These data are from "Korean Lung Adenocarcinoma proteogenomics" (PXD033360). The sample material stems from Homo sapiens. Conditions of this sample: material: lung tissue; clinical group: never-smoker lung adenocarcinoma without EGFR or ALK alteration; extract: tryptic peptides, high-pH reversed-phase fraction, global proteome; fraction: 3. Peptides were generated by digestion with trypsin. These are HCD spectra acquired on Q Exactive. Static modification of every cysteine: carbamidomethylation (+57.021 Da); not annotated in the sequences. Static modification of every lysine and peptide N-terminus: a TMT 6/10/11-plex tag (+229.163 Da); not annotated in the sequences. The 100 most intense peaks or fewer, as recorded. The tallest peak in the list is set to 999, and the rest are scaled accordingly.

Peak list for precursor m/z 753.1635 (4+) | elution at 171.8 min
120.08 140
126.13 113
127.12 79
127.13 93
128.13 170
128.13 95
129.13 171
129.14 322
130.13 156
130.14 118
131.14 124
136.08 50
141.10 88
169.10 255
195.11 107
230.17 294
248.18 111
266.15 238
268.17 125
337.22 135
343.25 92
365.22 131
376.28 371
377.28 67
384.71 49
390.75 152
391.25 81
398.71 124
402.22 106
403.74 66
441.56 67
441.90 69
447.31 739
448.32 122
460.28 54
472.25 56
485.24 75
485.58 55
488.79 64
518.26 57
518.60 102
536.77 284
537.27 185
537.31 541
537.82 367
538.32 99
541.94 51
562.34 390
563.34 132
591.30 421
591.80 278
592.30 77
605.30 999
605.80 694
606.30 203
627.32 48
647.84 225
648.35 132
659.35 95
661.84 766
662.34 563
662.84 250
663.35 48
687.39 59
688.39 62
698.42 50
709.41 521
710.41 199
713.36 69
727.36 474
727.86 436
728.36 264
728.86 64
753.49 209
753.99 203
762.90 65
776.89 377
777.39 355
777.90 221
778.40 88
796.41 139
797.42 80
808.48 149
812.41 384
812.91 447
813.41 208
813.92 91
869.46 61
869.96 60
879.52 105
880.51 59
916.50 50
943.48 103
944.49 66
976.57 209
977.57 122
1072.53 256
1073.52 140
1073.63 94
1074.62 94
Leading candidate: GDLSGHFEHLMVALVTPPAVFDAK (99%)
Explained intensity: 85% | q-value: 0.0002 | Source protein: Annexin A3 (ANXA3, P12429) | Residues: 74-97 | Protein's organism: Homo sapiens | Order taken from the database: G1-D2, L3-G5, L14-T16
Explained peaks:
- y1, 376.28
- y2, 447.31
- y3, 562.34
- y4, 709.41
- y5, 808.48
- y6, 879.52
- y7, 976.57
- y7++, 488.79
- y8, 1073.63
- y8++, 537.31
- b2, 402.22
- b5, 659.35
- b6, 796.41
- b6++, 398.71
- b7, 943.48
- b7++, 472.25
- b8, 1072.53
- b8++, 536.77
- b9++, 605.30
- b10++, 661.84
- b10+++, 441.56
- b11++, 727.36
- b11+++, 485.24
- b12++, 776.89
- b12+++, 518.26
- b13++, 812.41
- b13+++, 541.94
- internal PA-CO, 141.10
- internal PA, 169.10
- internal PP, 195.11
- internal PPA, 266.15
- internal PAV, 268.17
- internal PPAV, 365.22
- internal PPAVFD, 627.32
- Imm-F, 120.08
- tag ion, 230.17
- tag reporter, 126.13
- tag reporter, 127.12
- tag reporter, 127.13
- tag reporter, 128.13
- tag reporter, 128.13
- tag reporter, 129.13
- tag reporter, 129.14
- tag reporter, 130.13
- tag reporter, 130.14
- tag reporter, 131.14
- y1 isotope, 377.28
- b10+++ isotope, 441.90
- y2 isotope, 448.32
- b11+++ isotope, 485.58
- b12+++ isotope, 518.60
- b8++ isotope, 537.27
- y8++ isotope, 537.82
- y8++ 2nd isotope, 538.32
- y3 isotope, 563.34
- b9++ isotope, 605.80
- b9++ 2nd isotope, 606.30
- b10++ isotope, 662.34
- b10++ 2nd isotope, 662.84
- b10++ 3rd isotope, 663.35
- y4 isotope, 710.41
- b11++ isotope, 727.86
- b11++ 2nd isotope, 728.36
- b11++ 3rd isotope, 728.86
- b12++ isotope, 777.39
- b12++ 2nd isotope, 777.90
- b12++ 3rd isotope, 778.40
- b6 isotope, 797.42
- b13++ isotope, 812.91
- b13++ 2nd isotope, 813.41
- b13++ 3rd isotope, 813.92
- y6 isotope, 880.51
- b7 isotope, 944.49
- y7 isotope, 977.57
- b8 isotope, 1073.52
- y8 isotope, 1074.62